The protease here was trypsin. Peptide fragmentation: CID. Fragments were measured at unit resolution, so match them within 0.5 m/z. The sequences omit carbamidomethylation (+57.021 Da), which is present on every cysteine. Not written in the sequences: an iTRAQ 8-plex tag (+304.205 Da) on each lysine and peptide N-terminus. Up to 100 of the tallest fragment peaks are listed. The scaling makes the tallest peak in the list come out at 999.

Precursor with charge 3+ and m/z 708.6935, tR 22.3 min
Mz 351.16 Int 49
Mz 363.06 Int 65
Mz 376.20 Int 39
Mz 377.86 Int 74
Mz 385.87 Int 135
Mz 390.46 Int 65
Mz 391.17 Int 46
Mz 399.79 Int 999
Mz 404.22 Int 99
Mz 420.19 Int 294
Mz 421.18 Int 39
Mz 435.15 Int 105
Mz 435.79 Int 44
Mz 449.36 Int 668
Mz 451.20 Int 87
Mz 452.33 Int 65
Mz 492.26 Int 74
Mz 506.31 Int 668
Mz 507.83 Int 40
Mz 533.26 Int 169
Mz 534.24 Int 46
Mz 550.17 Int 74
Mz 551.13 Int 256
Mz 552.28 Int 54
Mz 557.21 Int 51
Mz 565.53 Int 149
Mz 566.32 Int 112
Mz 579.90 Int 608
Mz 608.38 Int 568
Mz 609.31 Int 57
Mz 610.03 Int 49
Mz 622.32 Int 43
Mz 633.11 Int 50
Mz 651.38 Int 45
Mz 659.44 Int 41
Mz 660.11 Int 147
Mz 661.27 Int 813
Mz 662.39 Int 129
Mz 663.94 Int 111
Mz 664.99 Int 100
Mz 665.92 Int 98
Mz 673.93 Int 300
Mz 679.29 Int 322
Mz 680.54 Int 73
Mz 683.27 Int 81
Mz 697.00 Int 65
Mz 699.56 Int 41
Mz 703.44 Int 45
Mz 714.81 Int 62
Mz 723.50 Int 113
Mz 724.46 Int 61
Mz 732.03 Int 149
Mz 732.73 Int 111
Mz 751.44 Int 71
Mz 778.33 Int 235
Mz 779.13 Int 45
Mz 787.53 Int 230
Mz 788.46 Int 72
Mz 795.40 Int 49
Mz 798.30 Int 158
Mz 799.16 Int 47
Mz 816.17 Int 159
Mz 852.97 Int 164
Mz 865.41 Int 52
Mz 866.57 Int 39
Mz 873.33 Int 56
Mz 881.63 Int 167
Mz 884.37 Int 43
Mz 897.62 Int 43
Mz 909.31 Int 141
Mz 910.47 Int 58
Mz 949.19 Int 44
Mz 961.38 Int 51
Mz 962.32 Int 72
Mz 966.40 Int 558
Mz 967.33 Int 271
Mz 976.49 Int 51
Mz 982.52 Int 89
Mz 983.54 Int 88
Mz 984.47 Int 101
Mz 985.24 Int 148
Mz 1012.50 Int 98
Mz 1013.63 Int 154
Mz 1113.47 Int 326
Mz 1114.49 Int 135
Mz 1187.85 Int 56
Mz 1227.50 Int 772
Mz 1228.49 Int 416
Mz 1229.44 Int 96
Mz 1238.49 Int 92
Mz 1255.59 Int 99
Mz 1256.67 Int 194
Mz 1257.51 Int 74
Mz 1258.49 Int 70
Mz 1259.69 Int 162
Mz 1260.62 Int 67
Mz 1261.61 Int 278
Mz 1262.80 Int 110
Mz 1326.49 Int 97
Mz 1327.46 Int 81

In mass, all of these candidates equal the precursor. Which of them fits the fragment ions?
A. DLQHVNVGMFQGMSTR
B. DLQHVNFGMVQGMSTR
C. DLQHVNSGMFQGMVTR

Option: B; peptide: DLQHVNFGMVQGMSTR.

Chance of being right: 99%
Interpreted peaks: y3 +STR (363.06), y5 +GM (551.13), y6 +Q (679.29), y7 +V (778.33), y8 +M (909.31), y9 +G (966.40), y10 +F (1113.47), y10++ (557.21), y11 +N (1227.50), y12 +V (1326.49), y12++ (663.94), y13++ +H (732.73), y15++ +LQ (852.97), b1 +D (420.19), b2 +L (533.26), b3 +Q (661.27), b4 +H (798.30), b4++ (399.79), b5++ +V (449.36), b6++ +N (506.31), b7++ +F (579.90), b8++ +G (608.38), b9++ +M (673.93), b12++ +VQG (816.17), b13++ +M (881.63), b10++ or y13-H2O++ (723.50), b11++ or y14-H2O++ (787.53), b1 isotope (421.18), y5 isotope (552.28), b3 isotope (662.39), y7 isotope (779.13), b4 isotope (799.16), y8 isotope (910.47), y9 isotope (967.33), y10 isotope (1114.49), y11 isotope (1228.49), y12 isotope (1327.46)